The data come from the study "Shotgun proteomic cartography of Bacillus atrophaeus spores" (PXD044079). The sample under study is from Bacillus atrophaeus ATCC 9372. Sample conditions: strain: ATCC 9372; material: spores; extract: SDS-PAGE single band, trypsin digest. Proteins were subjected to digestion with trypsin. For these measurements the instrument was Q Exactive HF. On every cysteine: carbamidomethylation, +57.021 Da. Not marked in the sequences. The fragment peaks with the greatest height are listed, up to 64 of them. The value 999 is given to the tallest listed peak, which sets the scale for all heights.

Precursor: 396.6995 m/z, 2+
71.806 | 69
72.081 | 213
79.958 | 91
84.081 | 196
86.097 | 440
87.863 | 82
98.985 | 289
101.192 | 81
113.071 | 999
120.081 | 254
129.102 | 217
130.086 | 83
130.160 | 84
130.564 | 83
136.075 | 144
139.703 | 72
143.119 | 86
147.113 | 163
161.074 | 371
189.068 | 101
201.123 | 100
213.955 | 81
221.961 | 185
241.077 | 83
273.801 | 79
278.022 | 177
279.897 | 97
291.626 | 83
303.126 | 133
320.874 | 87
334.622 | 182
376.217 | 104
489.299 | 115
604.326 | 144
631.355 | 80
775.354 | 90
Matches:
* GMDIGTAK [very high, 99%]
PTMs: none
Elemental formula: C32H57N9O12S
Calculated mass: 791.3847 Da
Precursor mass error: -0.4 ppm
Cleavages seen: 4 of 7
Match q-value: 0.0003
Neutral mass: 791.384 Da
Residues whose order the peaks leave open: G1-M2, G5-A7
Labelled peaks: {"84.081": "imm. K-17", "86.097": "imm. L/I", "129.102": "y1-18", "130.086": "y1-17", "147.113": "y1", "161.074": "a2", "189.068": "b2", "201.123": "y2-17", "376.217": "y4", "489.299": "y5", "604.326": "y6"}